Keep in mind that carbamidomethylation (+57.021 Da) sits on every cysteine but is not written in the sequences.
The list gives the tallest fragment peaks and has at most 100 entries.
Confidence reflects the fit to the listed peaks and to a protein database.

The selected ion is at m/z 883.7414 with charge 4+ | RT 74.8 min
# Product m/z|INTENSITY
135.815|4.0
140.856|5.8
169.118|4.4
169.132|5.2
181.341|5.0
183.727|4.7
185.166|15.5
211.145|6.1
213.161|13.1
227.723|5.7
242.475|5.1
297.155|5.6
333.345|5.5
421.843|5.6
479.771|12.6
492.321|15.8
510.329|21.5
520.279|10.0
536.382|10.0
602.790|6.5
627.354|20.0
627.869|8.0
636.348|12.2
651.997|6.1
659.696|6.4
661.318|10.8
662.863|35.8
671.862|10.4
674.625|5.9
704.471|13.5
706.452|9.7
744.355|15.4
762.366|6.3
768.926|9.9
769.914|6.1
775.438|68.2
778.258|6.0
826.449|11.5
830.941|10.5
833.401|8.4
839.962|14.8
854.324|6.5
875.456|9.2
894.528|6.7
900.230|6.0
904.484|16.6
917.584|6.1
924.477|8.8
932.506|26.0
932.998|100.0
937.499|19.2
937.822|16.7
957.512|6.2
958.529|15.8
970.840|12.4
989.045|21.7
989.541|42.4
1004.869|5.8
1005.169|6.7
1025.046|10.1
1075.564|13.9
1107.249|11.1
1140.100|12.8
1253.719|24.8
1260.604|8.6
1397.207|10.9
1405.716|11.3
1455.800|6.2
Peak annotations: y4 (520.28); y8 (958.53); y8(2+) (479.77); y11 (1253.72); y11(2+) (627.35); y14(2+) (775.44); y15(2+) (839.96); y16(2+) (904.48); y17(2+) (933.00); y18(2+) (989.54); y19(2+) (1025.05); y20(2+) (1075.56); y21(2+) (1140.10); y26(2+) (1405.72); y26(3+) (937.50); y31(3+) (1107.25); b2 (213.16); b5 (536.38); y15-H2O(2+) (830.94); y17-NH3(2+) (924.48); y26-NH3(2+) (1397.21); b7-H2O (704.47); a2 (185.17); internal IP (211.15); internal PQA (297.16); internal PILSV (510.33); internal PVSTFE (661.32)
Ranking:
1. VIPILSVPVSTFETALGEQ(+0.98)PQAPVVPNVKPFEK 90%
Mods: deamidation on Q19
Precursor error: +2.5 ppm
Bond coverage: 14 of 32
Protein match: Elongator complex protein 1 (elp1, O59704)
Protein positions: 1216-1248
Observed mass: 3530.936 Da
Stretches of unproven order: V1-I2, P3-L5, S6-V7, P8-F12, P20-A22, P23-V25, P26-K29, P30-K33

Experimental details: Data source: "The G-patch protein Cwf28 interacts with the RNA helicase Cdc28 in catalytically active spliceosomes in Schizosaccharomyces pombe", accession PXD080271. Sample source (organism): Schizosaccharomyces pombe. Experimental condition: strain: h- cwf28-TAP::KanMX4; genotype: Cwf28 C-terminally TAP-tagged; material: tandem affinity purification eluate from cells; treatment: bait: Cwf28-TAP; medium: YE + 5S, 32 °C; extract: tandem affinity purification, tryptic digest. Enzymatic digestion was performed using trypsin. Setup: LTQ Orbitrap Elite, HCD.